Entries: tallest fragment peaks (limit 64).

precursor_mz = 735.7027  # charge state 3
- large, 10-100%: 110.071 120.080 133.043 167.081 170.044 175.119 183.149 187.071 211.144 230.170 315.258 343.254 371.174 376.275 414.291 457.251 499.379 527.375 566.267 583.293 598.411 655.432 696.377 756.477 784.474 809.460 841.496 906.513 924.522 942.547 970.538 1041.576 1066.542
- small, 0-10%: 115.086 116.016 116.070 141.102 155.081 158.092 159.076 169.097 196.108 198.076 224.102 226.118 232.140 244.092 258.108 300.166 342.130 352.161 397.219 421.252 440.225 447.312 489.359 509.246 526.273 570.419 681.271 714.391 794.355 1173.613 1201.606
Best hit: (tmt)-LALAGEGEAC(cam)PLLGS(ph)PGAGR - 0.99
Elemental formula: C88[13C]4H155N25[15N]O32PS; Error: -0.0 ppm; Intensity explained: 84%; Cleavages seen: 15 of 19; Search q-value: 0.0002; Precursor neutral mass: 2204.086 Da
Matched peaks: 133.04 immonium C(cam) | 155.08 PG internal | 158.09 y1-NH3+ | 159.08 GE-CO internal | 175.12 y1+ | 183.15 PL-CO internal | 187.07 GE internal | 211.14 PL internal | 226.12 PGA internal | 230.17 tag ion | 232.14 y2+ | 244.09 GEG internal | 258.11 AGE internal | 315.26 a1+ | 343.25 b1+ | 371.17 C(cam)PL internal | 414.29 b2+ | 440.23 y5-NH3+ | 457.25 y5+ | 499.38 a3+ | 526.27 y6-H3PO4+ | 527.38 b3+ | 570.42 a4+ | 583.29 y7-H3PO4+ | 598.41 b4+ | 655.43 b5+ | 681.27 y7+ | 696.38 y8-H3PO4+ | 756.48 a6+ | 784.47 b6+ | 794.36 y8+ | 809.46 y9-H3PO4+ | 841.50 b7+ | 906.51 y10-H3PO4+ | 942.55 a8+ | 970.54 b8+ | 1041.58 b9+ | 1066.54 y11-H3PO4+ | 1173.61 a10+ | 1201.61 b10+

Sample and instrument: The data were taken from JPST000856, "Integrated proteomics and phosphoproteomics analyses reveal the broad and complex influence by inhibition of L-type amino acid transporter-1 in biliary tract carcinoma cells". Organism: Homo sapiens. The sample: strain: HuCCT1; material: biliary tract cancer cells; extract: IMAC phosphopeptide enrichment. Proteins were subjected to digestion with trypsin. Acquisition was done on Q Exactive.